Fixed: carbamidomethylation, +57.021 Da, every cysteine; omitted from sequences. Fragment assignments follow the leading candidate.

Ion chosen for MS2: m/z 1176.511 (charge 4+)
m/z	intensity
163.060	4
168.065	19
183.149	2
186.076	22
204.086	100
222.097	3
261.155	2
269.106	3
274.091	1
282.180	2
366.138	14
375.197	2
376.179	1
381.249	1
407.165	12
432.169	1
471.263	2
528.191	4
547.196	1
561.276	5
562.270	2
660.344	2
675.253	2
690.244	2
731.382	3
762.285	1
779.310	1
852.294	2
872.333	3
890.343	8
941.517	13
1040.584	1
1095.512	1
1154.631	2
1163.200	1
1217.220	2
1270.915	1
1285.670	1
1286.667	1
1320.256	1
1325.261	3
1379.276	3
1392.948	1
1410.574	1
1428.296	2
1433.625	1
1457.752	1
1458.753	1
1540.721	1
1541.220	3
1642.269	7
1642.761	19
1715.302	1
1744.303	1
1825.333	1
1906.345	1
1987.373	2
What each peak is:
- 261.155: y3 +GGK
- 375.197: y4 +N
- 561.276: y5 +W
- 660.344: y6 +V
- 731.382: y7 +A
- 941.517: y9 +PI
- 471.263: y9²⁺
- 1040.584: y10 +V
- 1154.631: y11 +N
- 1285.670: y12 +M
- 1457.752: y14 +TA
- 269.106: b2 +MH
- 432.169: b3 +Y
- 547.196: b4 +D
- 675.253: b5 +Q
- 762.285: b6 +S
- 890.343: b7 +Q
- 1410.574: b11
- 872.333: b7-H2O
- 168.065: HexNAc-2H2O oxonium
- 186.076: HexNAc-H2O oxonium
- 204.086: HexNAc oxonium
- 366.138: HexHexNAc oxonium
- 528.191: Hex2HexNAc oxonium
- 1540.721: Y0²⁺
- 1642.269: Y1²⁺
- 282.180: internal PIA
- 381.249: internal VPIA
- 1286.667: y12 isotope
- 1458.753: y14 isotope
- 1541.220: Y0²⁺ isotope
- 1642.761: Y1²⁺ isotope
Shortlist:
- MHYDQSQPPYYNVTAMNVPIAVWNGGK, glycosylated (about 1623 Da of glycan, composition uncertain), probability 90%
Neutral mass: 4702.015 Da

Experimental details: The protein sample was treated with trypsin for digestion. The technique used to fragment the peptides was HCD.